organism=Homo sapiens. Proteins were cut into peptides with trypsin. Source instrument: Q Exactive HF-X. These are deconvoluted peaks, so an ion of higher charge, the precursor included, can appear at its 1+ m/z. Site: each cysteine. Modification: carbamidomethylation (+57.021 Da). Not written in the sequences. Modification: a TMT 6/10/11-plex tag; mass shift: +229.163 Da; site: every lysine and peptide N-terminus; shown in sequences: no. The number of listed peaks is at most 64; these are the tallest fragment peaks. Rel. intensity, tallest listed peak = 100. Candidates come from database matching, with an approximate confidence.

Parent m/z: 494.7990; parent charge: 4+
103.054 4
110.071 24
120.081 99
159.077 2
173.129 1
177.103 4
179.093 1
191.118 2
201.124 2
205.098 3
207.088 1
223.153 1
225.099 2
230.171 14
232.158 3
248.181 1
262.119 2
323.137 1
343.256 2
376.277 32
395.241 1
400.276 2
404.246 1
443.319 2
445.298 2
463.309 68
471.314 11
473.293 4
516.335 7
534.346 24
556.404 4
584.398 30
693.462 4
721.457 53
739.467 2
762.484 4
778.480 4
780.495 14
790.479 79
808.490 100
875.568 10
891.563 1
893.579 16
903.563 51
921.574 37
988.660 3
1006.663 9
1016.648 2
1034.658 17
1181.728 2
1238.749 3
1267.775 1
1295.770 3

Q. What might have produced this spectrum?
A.
1) IGAIHSLIFGGFASK - firm

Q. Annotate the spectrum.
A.
b6 808.490
imm. F 120.081
b6-H2O 790.479
y2 463.309
b5 721.457
b7-H2O 903.563
b7 921.574
y1 376.277
b4 584.398
y3 534.346
imm. H 110.071
b8 1034.658
a7 893.579
a6 780.495
whole tag 230.171
b3 471.314
a8 1006.663
y3-H2O 516.335
FG-CO internal 177.103
a5 693.462
a4 556.404
b10 1238.749
b11 1295.770
y2++ 232.158
FG internal 205.098
FGG internal 262.119
b9 1181.728
y2-H2O 445.298
AS internal 159.077
HS internal 225.099
b8-H2O 1016.648
a3 443.319
SL internal 201.124
b1 343.256
b2 400.276
HS-H2O internal 207.088
y2-H2O++ 223.153
a11 1267.775
SL-CO internal 173.129

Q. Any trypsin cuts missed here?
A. The peptide contains none.

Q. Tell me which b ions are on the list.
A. b1, b2, b3, b4, b5, b6, b7, b8, b9, b10 and b11.